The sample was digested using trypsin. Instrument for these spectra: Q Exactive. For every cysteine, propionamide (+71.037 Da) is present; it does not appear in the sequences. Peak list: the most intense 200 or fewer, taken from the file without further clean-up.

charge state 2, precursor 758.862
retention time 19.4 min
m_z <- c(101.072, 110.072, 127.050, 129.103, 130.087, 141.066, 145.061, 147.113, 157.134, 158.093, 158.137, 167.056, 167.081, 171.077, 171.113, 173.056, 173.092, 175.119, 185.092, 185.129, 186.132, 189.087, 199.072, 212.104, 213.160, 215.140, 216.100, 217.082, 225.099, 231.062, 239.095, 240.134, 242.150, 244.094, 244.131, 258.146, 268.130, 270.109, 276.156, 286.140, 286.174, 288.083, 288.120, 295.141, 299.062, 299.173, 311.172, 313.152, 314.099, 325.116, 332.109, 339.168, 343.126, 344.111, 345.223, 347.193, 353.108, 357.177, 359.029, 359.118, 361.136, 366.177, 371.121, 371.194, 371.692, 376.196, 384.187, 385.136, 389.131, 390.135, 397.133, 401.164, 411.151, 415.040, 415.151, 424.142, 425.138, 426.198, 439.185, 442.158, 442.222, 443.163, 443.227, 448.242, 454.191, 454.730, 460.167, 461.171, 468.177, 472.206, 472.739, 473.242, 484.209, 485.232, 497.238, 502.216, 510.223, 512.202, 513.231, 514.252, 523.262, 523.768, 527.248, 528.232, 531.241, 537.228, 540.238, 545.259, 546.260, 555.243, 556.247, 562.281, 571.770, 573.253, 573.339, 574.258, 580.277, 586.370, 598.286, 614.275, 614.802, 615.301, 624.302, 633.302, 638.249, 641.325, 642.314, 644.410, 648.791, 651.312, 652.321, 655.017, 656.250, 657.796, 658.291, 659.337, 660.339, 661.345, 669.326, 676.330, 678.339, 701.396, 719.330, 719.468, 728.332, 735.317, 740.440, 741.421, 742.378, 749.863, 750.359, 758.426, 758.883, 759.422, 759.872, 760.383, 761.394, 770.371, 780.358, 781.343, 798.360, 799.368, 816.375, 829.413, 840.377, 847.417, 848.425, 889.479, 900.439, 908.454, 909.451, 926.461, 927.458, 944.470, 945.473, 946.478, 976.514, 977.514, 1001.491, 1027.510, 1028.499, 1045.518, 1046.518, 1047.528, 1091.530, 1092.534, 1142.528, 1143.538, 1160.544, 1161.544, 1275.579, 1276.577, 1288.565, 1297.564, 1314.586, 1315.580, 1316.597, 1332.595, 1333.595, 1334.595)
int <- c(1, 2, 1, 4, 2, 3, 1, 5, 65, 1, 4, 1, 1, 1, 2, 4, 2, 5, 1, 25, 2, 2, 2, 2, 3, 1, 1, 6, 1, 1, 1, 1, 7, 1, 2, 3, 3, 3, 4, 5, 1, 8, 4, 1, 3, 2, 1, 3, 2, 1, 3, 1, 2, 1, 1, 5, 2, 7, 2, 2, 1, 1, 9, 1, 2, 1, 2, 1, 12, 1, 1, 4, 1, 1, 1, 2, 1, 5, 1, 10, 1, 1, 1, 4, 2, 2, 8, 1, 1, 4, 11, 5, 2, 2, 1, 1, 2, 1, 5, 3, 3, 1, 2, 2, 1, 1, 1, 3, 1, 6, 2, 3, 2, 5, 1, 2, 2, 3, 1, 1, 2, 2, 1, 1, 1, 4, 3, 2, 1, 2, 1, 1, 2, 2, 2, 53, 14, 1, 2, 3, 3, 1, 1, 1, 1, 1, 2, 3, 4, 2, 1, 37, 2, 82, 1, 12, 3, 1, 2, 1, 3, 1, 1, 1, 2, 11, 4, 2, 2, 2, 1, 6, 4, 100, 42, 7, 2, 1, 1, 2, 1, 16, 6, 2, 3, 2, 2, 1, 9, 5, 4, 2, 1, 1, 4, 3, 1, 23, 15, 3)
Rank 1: AIGDDTPSTPNTAEK, probability 0.99
Elemental formula: C62H101N17O27
Theoretical neutral mass: 1515.7053 Da
Bonds covered: 12 of 14
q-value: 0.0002
Order not fixed by the main ion series: A1-I2, S8-T9
Fragment matches:
* 147.113 = y1
* 276.156 = y2
* 347.193 = y3
* 448.242 = y4
* 562.281 = y5
* 659.337 = y6
* 847.417 = y8
* 944.470 = y9
* 472.739 = y9++
* 1045.518 = y10
* 523.262 = y10++
* 1160.544 = y11
* 1275.579 = y12
* 1332.595 = y13
* 185.129 = b2
* 242.150 = b3
* 357.177 = b4
* 472.206 = b5
* 573.253 = b6
* 129.103 = y1-H2O
* 130.087 = y1-NH3
* 258.146 = y2-H2O
* 545.259 = y5-NH3
* 641.325 = y6-H2O
* 642.314 = y6-NH3
* 742.378 = y7-H2O
* 371.692 = y7-H2O++
* 829.413 = y8-H2O
* 926.461 = y9-H2O
* 1027.510 = y10-H2O
* 1028.499 = y10-NH3
* 514.252 = y10-H2O++
* 1142.528 = y11-H2O
* 571.770 = y11-H2O++
* 1314.586 = y13-H2O
* 657.796 = y13-H2O++
* 658.291 = y13-NH3++
* 339.168 = b4-H2O
* 454.191 = b5-H2O
* 555.243 = b6-H2O
* 840.377 = b9-H2O
* 157.134 = a2
* 749.863 = prec-H2O++
* 145.061 = int. GD-CO
* 167.081 = int. PS-H2O
* 171.077 = int. ST-H2O
* 171.113 = int. IG
* 173.056 = int. GD
* 173.092 = int. TA
* 185.092 = int. PS
* 189.087 = int. ST
* 199.072 = int. DT-H2O
* 212.104 = int. PN
* 216.100 = int. NT
* 217.082 = int. DT
* 231.062 = int. DD
* 286.140 = int. IGD
* 288.083 = int. GDD
* 295.141 = int. TPN-H2O
* 313.152 = int. TPN
* 314.099 = int. DDT-H2O
* 332.109 = int. DDT
* 384.187 = int. PNTA
* 389.131 = int. GDDT
* 497.238 = int. PSTPN
* 513.231 = int. PNTAE
* 598.286 = int. PSTPNT
* 158.137 = a2 isotope
* 186.132 = b2 isotope
* 390.135 = int. GDDT isotope
* 473.242 = y9++ isotope
* 523.768 = y10++ isotope
* 546.260 = y5-NH3 isotope
* 556.247 = b6-H2O isotope
* 574.258 = b6 isotope
* 660.339 = y6 isotope
* 661.345 = y6 2nd isotope
* 750.359 = prec-H2O++ isotope
* 848.425 = y8 isotope
* 927.458 = y9-H2O isotope
* 945.473 = y9 isotope
* 946.478 = y9 2nd isotope
* 1046.518 = y10 isotope
* 1047.528 = y10 2nd isotope
* 1143.538 = y11-H2O isotope
* 1161.544 = y11 isotope
* 1276.577 = y12 isotope
* 1315.580 = y13-H2O isotope
* 1333.595 = y13 isotope
* 1334.595 = y13 2nd isotope